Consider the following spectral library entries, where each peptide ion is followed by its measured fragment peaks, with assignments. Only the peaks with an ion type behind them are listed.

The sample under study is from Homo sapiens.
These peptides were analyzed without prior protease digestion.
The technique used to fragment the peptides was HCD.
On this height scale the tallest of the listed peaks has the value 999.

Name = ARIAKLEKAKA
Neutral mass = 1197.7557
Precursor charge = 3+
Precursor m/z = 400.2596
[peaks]
mz[200.141] = 360 y2-18; mz[211.120] = 321 b2-17; mz[218.151] = 198 y2; mz[228.148] = 143 b2; mz[289.189] = 139 y3; mz[313.233] = 274 a3;
mz[318.224] = 239 b6-18(2+); mz[327.229] = 442 b6(2+); mz[329.185] = 146 internal EKA; mz[330.212] = 181 y6(2+); mz[341.236] = 172 b3; mz[376.585] = 153 y10(3+);
mz[376.919] = 198 y10(3+) 13C; mz[383.241] = 140 b7-17(2+); mz[384.273] = 308 a4; mz[394.254] = 212 y7(2+); mz[412.267] = 673 b4; mz[417.282] = 276 y4;
mz[455.800] = 243 b8(2+); mz[457.282] = 197 internal EKAK; mz[469.326] = 143 internal RIAK; mz[491.314] = 206 b9(2+); mz[540.362] = 999 b5; mz[546.331] = 297 y5
Confidence: secure

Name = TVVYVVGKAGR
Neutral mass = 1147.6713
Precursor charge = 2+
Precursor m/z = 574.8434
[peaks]
mz[136.076] = 228 immonium Y; mz[173.128] = 774 a2; mz[175.118] = 81 y1; mz[201.124] = 789 b2; mz[235.145] = 215 internal VY-28; mz[263.140] = 165 internal VY;
mz[300.193] = 298 b3; mz[303.177] = 86 y3; mz[425.254] = 174 y8(2+); mz[474.781] = 314 y9(2+); mz[488.295] = 457 y5; mz[587.365] = 722 y6;
mz[686.429] = 576 y7; mz[849.493] = 999 y8; mz[948.561] = 750 y9
Confidence: secure

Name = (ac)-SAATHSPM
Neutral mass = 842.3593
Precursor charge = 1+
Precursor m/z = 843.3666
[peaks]
mz[110.071] = 990 immonium H; mz[197.104] = 51 internal HS-28; mz[201.087] = 81 b2; mz[211.119] = 85 internal TH-28; mz[225.098] = 480 internal HS; mz[239.115] = 186 internal TH;
mz[244.131] = 44 a3; mz[247.112] = 144 y2; mz[272.124] = 367 b3; mz[308.135] = 63 internal THS-18; mz[326.146] = 243 internal THS; mz[334.145] = 125 y3;
mz[355.162] = 215 b4-18; mz[373.173] = 332 b4; mz[397.184] = 54 internal ATHS; mz[453.193] = 280 y4-18; mz[471.202] = 164 y4; mz[482.236] = 255 a5;
mz[492.221] = 576 b5-18; mz[510.231] = 837 b5; mz[554.239] = 67 y5-18; mz[569.268] = 423 a6; mz[579.255] = 227 b6-18; mz[597.262] = 999 b6;
mz[825.355] = 314 precursor-18
Confidence: secure

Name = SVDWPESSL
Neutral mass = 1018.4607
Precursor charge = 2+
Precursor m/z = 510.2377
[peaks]
mz[132.102] = 579 y1; mz[147.076] = 56 internal SS-28; mz[159.092] = 480 immonium W; mz[159.113] = 999 a2; mz[175.072] = 184 internal SS; mz[187.108] = 568 b2;
mz[199.108] = 167 internal PE-28; mz[201.123] = 99 y2-18; mz[219.134] = 471 y2; mz[227.103] = 458 internal PE; mz[296.123] = 159 internal PES-18; mz[302.140] = 422 b3;
mz[306.168] = 96 y3; mz[314.134] = 277 internal PES; mz[401.166] = 75 internal PESS; mz[413.180] = 47 internal WPE; mz[460.216] = 152 a4; mz[488.214] = 134 b4;
mz[514.249] = 187 y5-18; mz[532.260] = 674 y5; mz[585.266] = 90 b5; mz[783.329] = 44 b7-18
Confidence: secure

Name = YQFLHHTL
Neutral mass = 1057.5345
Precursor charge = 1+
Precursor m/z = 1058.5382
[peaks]
mz[110.072] = 757 immonium H; mz[136.077] = 183 immonium Y; mz[292.130] = 999 b2; mz[352.197] = 699 y3-18; mz[370.208] = 635 y3; mz[376.176] = 143 internal HHT;
mz[389.222] = 118 internal QFL; mz[398.221] = 242 internal FLH; mz[439.197] = 943 b3; mz[489.259] = 430 y4-18; mz[507.270] = 495 y4; mz[552.285] = 181 b4;
mz[661.349] = 714 a5; mz[671.332] = 84 b5-18; mz[689.339] = 744 b5; mz[749.412] = 99 y6-18; mz[767.423] = 196 y6; mz[798.407] = 578 a6;
mz[826.393] = 424 b6; mz[909.443] = 104 b7-18; mz[927.451] = 281 b7; mz[1040.528] = 355 precursor-18
Confidence: secure